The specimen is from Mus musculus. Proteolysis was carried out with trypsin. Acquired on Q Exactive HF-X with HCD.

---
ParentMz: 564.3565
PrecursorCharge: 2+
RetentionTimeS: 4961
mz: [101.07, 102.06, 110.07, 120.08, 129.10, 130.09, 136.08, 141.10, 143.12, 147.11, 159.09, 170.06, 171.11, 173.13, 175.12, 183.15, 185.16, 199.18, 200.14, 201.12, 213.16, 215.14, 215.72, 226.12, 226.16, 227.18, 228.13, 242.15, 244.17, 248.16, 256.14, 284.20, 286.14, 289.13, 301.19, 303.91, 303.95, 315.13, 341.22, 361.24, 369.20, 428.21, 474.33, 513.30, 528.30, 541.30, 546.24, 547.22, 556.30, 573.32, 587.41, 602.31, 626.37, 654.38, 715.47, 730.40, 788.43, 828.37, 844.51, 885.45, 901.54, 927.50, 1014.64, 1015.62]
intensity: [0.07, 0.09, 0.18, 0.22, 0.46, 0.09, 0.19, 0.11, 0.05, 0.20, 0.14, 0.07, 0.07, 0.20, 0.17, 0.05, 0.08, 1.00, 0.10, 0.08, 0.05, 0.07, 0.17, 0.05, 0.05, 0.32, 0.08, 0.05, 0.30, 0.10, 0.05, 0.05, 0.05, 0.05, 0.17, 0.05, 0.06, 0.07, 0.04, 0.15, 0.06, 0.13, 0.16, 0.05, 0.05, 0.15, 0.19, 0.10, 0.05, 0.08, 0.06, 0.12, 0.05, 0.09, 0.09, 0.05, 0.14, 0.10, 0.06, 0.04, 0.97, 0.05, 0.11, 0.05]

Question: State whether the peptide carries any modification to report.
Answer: Negative.

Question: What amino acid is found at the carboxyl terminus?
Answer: Residue: lysine (K).

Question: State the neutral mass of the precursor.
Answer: (m/z − 1.00728) × 2 = 1126.698 Da.

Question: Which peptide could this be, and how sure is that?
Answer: LLGEQIILTK
Reliability: 0.99
Next best: -

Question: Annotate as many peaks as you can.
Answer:
* 101.07 = immonium Q
* 102.06 = immonium E
* 129.10 = y1-H2O+
* 130.09 = y1-NH3+
* 143.12 = int(LG-CO)
* 147.11 = y1+
* 171.11 = int(LG)
* 199.18 = a2+
* 215.14 = int(LT)
* 227.18 = b2+
* 242.15 = int(QI)
* 248.16 = y2+
* 284.20 = b3+
* 315.13 = int(GEQ)
* 361.24 = y3+
* 428.21 = int(LGEQ)
* 474.33 = y4+
* 513.30 = a5+
* 541.30 = b5+
* 587.41 = y5+
* 654.38 = b6+
* 715.47 = y6+
* 844.51 = y7+
* 901.54 = y8+

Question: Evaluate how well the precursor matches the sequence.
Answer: A theoretical m/z of 564.3554 puts the error at +2.0 ppm.

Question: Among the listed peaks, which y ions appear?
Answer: y1, y2, y3, y4, y5, y6, y7 and y8.